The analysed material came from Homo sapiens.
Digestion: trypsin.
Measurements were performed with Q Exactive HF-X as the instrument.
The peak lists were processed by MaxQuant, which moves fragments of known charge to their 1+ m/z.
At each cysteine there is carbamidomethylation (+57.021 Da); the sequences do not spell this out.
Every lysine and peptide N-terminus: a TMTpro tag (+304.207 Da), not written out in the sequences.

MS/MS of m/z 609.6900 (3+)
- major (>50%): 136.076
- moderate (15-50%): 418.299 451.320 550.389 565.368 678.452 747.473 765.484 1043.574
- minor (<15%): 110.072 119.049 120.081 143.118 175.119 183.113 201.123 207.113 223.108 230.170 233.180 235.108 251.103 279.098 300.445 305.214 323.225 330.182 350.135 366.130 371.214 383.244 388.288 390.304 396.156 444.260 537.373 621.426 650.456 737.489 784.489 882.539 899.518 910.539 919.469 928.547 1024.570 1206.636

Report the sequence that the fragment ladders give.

Converting the precursor at m/z 609.6900 (3+) to neutral mass gives 1826.048 Da.

We read the y series from the C-terminus, starting from water plus a proton (19.018):
y1 451.320: +432.302 = K(+304.21)
y2 550.389: +99.069 = V
y3 621.426: +71.037 = A
y4 784.489: +163.063 = Y
y5 899.518: +115.029 = D
The last y ion falls 927.54 short of MH+, which corresponds to an unassigned stretch

b ladder, read from the N-terminal end, beginning with a proton (1.007):
b1 418.299: +417.292 = L/I with the terminal +304.21
b2 565.368: +147.069 = F
b3 678.452: +113.084 = L/I
b4 765.484: +87.032 = S
b5 928.547: +163.063 = Y
b6 1043.574: +115.027 = D
b7 1206.636: +163.062 = Y
MH+ minus water minus the last b ion: 602.41 = an unassigned stretch

Sequence matched: LFLSYDYAVK (theoretical mass 1826.048 Da). The steps do not tell L from I, so the letters chosen there are not shown by the ladders.

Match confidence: 0.99
Annotated peaks: 120.08 = imm F | 136.08 = imm Y | 183.11 = internal LS-H2O | 201.12 = internal LS | 207.11 = internal YA-CO | 223.11 = internal SY-CO | 235.11 = internal YA | 251.10 = internal SY | 279.10 = internal YD | 305.21 = tag ion | 350.14 = internal DYA | 366.13 = internal SYD | 390.30 = a1 | 418.30 = b1 | 451.32 = y1 | 537.37 = a2 | 550.39 = y2 | 565.37 = b2 | 621.43 = y3 | 650.46 = a3 | 678.45 = b3 | 737.49 = a4 | 747.47 = b4-H2O | 765.48 = b4 | 784.49 = y4 | 899.52 = y5 | 910.54 = b5-H2O | 928.55 = b5 | 1043.57 = b6 | 1206.64 = b7